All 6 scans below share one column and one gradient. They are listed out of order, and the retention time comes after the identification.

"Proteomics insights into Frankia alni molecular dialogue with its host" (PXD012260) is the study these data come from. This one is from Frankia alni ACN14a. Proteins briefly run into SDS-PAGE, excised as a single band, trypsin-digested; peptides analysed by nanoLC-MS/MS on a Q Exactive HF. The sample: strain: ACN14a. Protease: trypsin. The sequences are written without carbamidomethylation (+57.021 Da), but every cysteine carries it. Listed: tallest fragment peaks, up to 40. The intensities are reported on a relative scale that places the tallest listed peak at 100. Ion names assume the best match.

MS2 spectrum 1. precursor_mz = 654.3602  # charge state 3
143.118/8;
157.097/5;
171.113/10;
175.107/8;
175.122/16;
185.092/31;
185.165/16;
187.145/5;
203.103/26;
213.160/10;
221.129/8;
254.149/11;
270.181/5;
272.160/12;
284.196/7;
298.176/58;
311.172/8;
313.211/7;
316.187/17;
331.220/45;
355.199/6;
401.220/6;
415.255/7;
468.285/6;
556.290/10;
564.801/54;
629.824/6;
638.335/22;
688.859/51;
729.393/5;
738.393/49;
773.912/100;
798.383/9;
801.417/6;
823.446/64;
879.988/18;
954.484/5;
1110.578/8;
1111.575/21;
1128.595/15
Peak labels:
| m/z | ion |
|---|---|
| 175.122 | y1 +R |
| 331.220 | y2 +R |
| 1128.595 | y11 |
| 564.801 | y11++ |
| 638.335 | y12++ +F |
| 688.859 | y13++ +T |
| 738.393 | y14++ +V |
| 773.912 | y15++ +A |
| 823.446 | y16++ +V |
| 879.988 | y17++ +I |
| 203.103 | b2 +TT |
| 316.187 | b3 +I |
| 415.255 | b4 +V |
| 313.211 | y2-H2O |
| 556.290 | y5-H2O |
| 1110.578 | y11-H2O |
| 1111.575 | y11-NH3 |
| 629.824 | y12-NH3++ |
| 729.393 | y14-H2O++ |
| 185.092 | b2-H2O |
| 298.176 | b3-H2O |
| 468.285 | b5-H2O |
| 175.107 | a2 |
| 143.118 | int(VA-CO) |
| 157.097 | int(GV) |
| 171.113 | int(VA) |
| 185.165 | int(IV-CO) |
| 213.160 | int(IV) |
| 254.149 | int(AVT-H2O) |
| 270.181 | int(VAV) |
| 272.160 | int(AVT) |
| 284.196 | int(IVA) |
| 311.172 | int(PGGV) |
| 401.220 | int(GVIM) |
Best candidate: TTIVAVTFPGGVIMAGDRR
How sure: 0.99
Other possibilities: none close
RT (min): 53.5

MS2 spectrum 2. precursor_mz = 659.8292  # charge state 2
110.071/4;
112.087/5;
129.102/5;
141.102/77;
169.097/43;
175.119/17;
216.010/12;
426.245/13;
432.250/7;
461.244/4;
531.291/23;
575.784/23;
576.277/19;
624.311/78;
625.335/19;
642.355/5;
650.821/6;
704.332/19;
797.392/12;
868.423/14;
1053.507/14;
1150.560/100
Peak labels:
| m/z | ion |
|---|---|
| 175.119 | y1 +R |
| 426.245 | y4 +PGP |
| 625.335 | y6 +AQ |
| 797.392 | y8 +GD |
| 868.423 | y9 +A |
| 1053.507 | y12 +GGA |
| 1150.560 | y13 +P |
| 575.784 | y13++ |
| 624.311 | y14++ +P |
| 169.097 | b2 +AP |
| 141.102 | a2 |
| 650.821 | parent-H2O++ |
| 112.087 | imm R-NH3 |
Best candidate: APPGGAAGDAQPGPR
How sure: 0.99
Other possibilities: none close
RT (min): 14.9

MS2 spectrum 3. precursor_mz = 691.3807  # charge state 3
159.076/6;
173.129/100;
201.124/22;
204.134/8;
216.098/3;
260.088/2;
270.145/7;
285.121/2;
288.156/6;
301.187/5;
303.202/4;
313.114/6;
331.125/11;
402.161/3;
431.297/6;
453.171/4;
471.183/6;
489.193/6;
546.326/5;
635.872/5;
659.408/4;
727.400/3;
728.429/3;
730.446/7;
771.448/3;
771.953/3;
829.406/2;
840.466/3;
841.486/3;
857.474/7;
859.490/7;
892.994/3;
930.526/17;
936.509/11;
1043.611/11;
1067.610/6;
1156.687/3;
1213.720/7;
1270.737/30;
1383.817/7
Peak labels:
| m/z | ion |
|---|---|
| 204.134 | y2 +GK |
| 303.202 | y3 +V |
| 431.297 | y4 +K |
| 546.326 | y5 +D |
| 659.408 | y6 +L |
| 730.446 | y7 +A |
| 859.490 | y8 +E |
| 930.526 | y9 +A |
| 1043.611 | y10 +I |
| 1156.687 | y11 +L |
| 1213.720 | y12 +G |
| 1270.737 | y13 +G |
| 635.872 | y13++ |
| 1383.817 | y14 +I |
| 771.448 | y16++ +SA |
| 857.474 | y18++ +GD |
| 892.994 | y19++ +A |
| 936.509 | y20++ +S |
| 201.124 | b2 +SI |
| 288.156 | b3 +S |
| 841.486 | y8-H2O |
| 270.145 | b3-H2O |
| 173.129 | a2 |
| 159.076 | int(SA) |
| 216.098 | int(SAG) |
| 260.088 | int(GDS) |
| 331.125 | int(SAGD) |
| 771.953 | y16++ isotope |
Best candidate: SISAGDSAIGGLIAEALDKVGK
How sure: 0.99
Other possibilities: none close
RT (min): 59.1

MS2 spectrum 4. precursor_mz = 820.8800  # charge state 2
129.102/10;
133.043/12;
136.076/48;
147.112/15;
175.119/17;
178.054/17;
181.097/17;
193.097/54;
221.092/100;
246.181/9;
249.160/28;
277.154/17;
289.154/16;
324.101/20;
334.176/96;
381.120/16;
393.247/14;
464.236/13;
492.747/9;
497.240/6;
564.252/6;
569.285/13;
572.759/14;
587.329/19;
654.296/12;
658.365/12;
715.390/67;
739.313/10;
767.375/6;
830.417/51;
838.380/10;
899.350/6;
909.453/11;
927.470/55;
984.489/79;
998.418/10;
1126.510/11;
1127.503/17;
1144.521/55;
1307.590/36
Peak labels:
| m/z | ion |
|---|---|
| 147.112 | y1 +K |
| 246.181 | y2 +V |
| 393.247 | y3 +F |
| 587.329 | y5 +GH |
| 658.365 | y6 +A |
| 715.390 | y7 +G |
| 830.417 | y8 +N[+0.9840] |
| 927.470 | y9 +P |
| 464.236 | y9++ |
| 984.489 | y10 +G |
| 492.747 | y10++ |
| 1144.521 | y11 +C |
| 572.759 | y11++ |
| 1307.590 | y12 +Y |
| 654.296 | y12++ |
| 221.092 | b2 +GY |
| 334.176 | b3 +L |
| 497.240 | b4 +Y |
| 129.102 | y1-H2O |
| 1127.503 | y11-NH3 |
| 564.252 | y11-NH3++ |
| 739.313 | b14-NH3++ |
| 193.097 | a2 |
| 249.160 | int(YL-CO) |
| 277.154 | int(YL) |
| 324.101 | int(YC) |
| 381.120 | int(YCG) |
| 133.043 | imm C(cam) |
| 136.076 | imm Y |
Best candidate: GYLYCGPN[+0.9840]GAGHFVK
How sure: 0.99
Other possibilities: none close
RT (min): 37.6

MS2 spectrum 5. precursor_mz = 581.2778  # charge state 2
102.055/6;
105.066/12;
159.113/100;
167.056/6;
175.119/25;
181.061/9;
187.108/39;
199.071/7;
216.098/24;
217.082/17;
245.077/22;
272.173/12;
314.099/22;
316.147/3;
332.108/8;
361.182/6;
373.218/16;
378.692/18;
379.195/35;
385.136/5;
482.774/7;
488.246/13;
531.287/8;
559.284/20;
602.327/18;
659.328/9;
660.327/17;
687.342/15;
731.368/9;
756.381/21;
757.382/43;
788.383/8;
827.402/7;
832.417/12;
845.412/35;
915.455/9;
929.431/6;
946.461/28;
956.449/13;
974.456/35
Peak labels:
| m/z | ion |
|---|---|
| 175.119 | y1 +R |
| 361.182 | y3 +AD |
| 531.287 | y5 +AV |
| 602.327 | y6 +A |
| 731.368 | y7 +E |
| 832.417 | y8 +T |
| 946.461 | y9 +N |
| 216.098 | b2 +SQ |
| 929.431 | y9-NH3 |
| 199.071 | b2-NH3 |
| 102.055 | imm E |
Best candidate: SQNTEAAVADR
How sure: 0.99
Other possibilities: none close
RT (min): 13.0

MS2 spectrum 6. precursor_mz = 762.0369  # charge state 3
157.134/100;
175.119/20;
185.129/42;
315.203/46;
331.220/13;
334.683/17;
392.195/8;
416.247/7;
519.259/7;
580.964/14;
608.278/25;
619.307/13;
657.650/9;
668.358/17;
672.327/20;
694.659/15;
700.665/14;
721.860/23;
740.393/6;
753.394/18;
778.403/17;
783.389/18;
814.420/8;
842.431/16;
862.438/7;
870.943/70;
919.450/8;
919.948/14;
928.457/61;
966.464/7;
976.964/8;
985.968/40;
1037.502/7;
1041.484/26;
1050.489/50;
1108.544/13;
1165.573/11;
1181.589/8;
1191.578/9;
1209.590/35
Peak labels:
| m/z | ion |
|---|---|
| 175.119 | y1 +R |
| 331.220 | y2 +R |
| 668.358 | y5 +AHE |
| 334.683 | y5++ |
| 783.389 | y6 +D |
| 392.195 | y6++ |
| 608.278 | y10++ |
| 672.327 | y11++ +K |
| 721.860 | y12++ +V |
| 778.403 | y13++ +I |
| 842.431 | y15++ +GA |
| 870.943 | y16++ +G |
| 928.457 | y17++ +N[+0.9840] |
| 985.968 | y18++ +D |
| 657.650 | y18+++ |
| 1050.489 | y19++ +E |
| 700.665 | y19+++ |
| 185.129 | b2 +AI |
| 919.450 | y17-H2O++ |
| 919.948 | y17-NH3++ |
| 976.964 | y18-H2O++ |
| 1041.484 | y19-H2O++ |
| 157.134 | a2 |
Best candidate: AIEDN[+0.9840]GGAIVKGPYDDAHERR
How sure: 0.99
Other possibilities: none close
RT (min): 26.5